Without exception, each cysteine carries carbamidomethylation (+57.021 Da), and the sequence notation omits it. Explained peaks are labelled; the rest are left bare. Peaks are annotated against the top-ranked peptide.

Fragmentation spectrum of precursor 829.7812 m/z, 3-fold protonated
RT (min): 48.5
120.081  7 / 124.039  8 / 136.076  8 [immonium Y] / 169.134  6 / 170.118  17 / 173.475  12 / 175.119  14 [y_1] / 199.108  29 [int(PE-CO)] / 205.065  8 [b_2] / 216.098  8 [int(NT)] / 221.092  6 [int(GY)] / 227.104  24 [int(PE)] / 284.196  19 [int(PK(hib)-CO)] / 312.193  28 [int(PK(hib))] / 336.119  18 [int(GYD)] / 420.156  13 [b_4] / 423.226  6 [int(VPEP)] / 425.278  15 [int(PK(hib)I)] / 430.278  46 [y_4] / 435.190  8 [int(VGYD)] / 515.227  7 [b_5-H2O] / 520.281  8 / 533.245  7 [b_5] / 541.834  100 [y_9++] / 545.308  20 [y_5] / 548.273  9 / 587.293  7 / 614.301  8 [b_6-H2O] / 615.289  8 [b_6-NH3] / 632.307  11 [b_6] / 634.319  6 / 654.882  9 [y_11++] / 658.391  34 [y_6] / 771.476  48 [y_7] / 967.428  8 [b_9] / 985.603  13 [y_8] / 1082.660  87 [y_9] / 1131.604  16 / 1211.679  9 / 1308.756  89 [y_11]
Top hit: GM(ox)NTLVGYDLVPEPK(hib)IIDAALR
Estimated probability: 0.90
Alternative assignments: none in contention
Mods: oxidation on M2 and hydroxyisobutyrylation on K15 | Theoretical neutral mass: 2486.3091 Da | Precursor mass error: +5.1 ppm | Matched intensity: 87% | Backbone bonds with an ion: 13 of 21 | Source protein: Cytochrome c oxidase subunit 5A, mitochondrial (Cox5a, P12787) | Position in protein: 69-90 | Precursor neutral mass: 2486.322 Da

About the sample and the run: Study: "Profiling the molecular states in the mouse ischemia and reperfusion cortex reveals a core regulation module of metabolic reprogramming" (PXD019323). Source species: Mus musculus. Digest: trypsin. Instrument and fragmentation method: Q Exactive Plus, HCD.